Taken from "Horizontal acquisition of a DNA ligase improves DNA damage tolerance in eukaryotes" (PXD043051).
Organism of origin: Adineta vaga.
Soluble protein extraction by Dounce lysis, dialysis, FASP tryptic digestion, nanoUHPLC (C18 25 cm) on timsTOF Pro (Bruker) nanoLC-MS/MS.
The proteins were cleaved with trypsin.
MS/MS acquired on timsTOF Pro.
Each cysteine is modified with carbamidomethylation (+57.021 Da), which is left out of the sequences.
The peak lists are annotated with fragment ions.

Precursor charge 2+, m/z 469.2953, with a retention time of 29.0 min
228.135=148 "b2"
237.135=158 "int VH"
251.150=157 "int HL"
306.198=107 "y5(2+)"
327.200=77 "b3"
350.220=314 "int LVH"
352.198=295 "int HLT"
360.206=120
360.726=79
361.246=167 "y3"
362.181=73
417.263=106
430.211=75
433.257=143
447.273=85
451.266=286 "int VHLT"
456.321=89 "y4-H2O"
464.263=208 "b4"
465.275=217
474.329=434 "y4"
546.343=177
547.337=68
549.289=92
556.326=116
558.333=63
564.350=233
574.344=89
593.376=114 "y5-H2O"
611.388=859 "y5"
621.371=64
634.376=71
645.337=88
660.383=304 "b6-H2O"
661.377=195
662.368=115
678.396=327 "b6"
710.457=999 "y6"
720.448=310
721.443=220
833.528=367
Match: NLVHLTIK [99%]
PTMs: none; Molecular formula: C43H76N12O11; Theoretical neutral mass: 936.5757 Da; Measured neutral mass: 936.576 Da; Order not shown by the fragments: N1-L2, I7-K8